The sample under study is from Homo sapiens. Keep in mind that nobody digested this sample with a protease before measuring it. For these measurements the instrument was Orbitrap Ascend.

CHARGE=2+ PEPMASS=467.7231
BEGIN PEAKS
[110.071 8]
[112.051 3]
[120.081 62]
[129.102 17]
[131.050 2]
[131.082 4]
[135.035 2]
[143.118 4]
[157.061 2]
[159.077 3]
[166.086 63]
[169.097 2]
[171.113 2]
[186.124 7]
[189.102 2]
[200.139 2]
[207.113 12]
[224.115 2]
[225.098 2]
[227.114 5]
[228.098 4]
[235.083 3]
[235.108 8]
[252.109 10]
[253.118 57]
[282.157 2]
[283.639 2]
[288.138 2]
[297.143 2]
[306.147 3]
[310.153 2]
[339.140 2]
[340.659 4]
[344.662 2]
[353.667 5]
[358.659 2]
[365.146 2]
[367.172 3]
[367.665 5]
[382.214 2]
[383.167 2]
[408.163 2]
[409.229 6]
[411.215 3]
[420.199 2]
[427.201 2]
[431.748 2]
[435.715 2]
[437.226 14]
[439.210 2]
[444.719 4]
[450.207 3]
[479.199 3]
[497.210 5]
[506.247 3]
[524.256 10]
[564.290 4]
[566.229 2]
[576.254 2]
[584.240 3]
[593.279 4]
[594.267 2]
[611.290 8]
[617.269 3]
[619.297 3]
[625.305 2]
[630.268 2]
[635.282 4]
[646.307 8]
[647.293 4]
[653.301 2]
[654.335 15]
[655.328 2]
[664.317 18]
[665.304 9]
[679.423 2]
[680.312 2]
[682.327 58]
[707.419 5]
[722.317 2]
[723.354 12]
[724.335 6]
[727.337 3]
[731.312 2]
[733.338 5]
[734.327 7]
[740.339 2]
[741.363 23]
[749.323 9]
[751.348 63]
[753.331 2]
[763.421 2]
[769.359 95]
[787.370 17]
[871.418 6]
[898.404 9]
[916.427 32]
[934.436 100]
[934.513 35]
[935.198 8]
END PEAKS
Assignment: GKNHSSASF (almost certain)
Modifications: none
Chemical formula: C39H59N13O14
Calculated monoisotopic mass: 933.4304 Da
Precursor error: +1.3 ppm
Matched intensity: 69%
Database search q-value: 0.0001
Taxon: Homo sapiens
Order not shown by the fragments: none
Peak assignments: 166.086 (y1 +F) | 253.118 (y2 +S) | 635.282 (y6) | 749.323 (y7 +N) | 439.210 (y8^2+ +K) | 186.124 (b2 +GK) | 437.226 (b4 +NH) | 524.256 (b5 +S) | 611.290 (b6 +S) | 306.147 (b6^2+) | 682.327 (b7 +A) | 769.359 (b8 +S) | 235.108 (y2-H2O) | 617.269 (y6-H2O) | 731.312 (y7-H2O) | 169.097 (b2-NH3) | 282.157 (b3-H2O) | 420.199 (b4-NH3) | 506.247 (b5-H2O) | 593.279 (b6-H2O) | 594.267 (b6-NH3) | 297.143 (b6-H2O^2+) | 664.317 (b7-H2O) | 665.304 (b7-NH3) | 751.348 (b8-H2O) | 409.229 (a4) | 654.335 (a7) | 741.363 (a8) | 934.436 (p) | 131.082 (internal-SA-CO) | 159.077 (internal-SA) | 224.115 (internal-NH-CO) | 225.098 (internal-HS) | 252.109 (internal-NH) | 339.140 (internal-NHS) | 383.167 (internal-HSSA) | 110.071 (H immonium) | 120.081 (F immonium)